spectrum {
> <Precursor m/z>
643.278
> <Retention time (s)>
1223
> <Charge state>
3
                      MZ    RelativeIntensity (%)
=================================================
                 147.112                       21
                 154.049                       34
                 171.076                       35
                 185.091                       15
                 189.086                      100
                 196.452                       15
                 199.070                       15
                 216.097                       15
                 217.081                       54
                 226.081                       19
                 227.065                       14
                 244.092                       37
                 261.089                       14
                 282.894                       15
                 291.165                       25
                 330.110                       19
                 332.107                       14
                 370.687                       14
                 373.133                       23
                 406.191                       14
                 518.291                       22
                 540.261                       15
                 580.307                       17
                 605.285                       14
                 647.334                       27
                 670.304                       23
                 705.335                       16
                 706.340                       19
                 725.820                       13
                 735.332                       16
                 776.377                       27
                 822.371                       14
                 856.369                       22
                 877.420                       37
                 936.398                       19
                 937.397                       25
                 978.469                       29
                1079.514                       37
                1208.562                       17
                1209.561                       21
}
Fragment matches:
* 189.09 = a2
* 217.08 = b2
* 244.09 = EN internal
* 877.42 = y8
* 1079.51 = y10
* 978.47 = y9
* 647.33 = y6
* 776.38 = y7
* 670.30 = y12²⁺
* 373.13 = ENE internal
* 856.37 = y15²⁺
* 518.29 = y5
* 147.11 = y1
* 1209.56 = y11 13C
* 226.08 = EN-H2O internal
* 1208.56 = y11
* 216.10 = EN-CO internal
* 199.07 = b2-H2O
* 540.26 = y10²⁺
* 261.09 = EM internal
* 725.82 = y13-H2O²⁺
Putative peptide: SENEEMETTTEEGKGEK
How sure: high
Modifications: none | Elemental formula: C75H122N20O37S | Calculated monoisotopic mass: 1926.8000 Da | Explained intensity: 63% | Backbone bonds with an ion: 10 of 16 | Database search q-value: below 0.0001 | Protein: Heat shock protein 4b (HSPA4, A0A671WZR4) | Residues: 551-567 | Species: Sparus aurata | Residues whose order the peaks leave open: S1-E2, N3-E5, G13-E16

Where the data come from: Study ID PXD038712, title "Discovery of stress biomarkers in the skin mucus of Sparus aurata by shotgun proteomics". The sample under study is from Sparus aurata. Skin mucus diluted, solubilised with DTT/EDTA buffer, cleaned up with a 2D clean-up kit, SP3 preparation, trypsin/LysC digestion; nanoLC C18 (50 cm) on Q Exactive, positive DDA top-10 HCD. Experimental condition: material: skin mucus; treatment: hypoxia. Protease: trypsin. The instrument in this experiment was Q Exactive.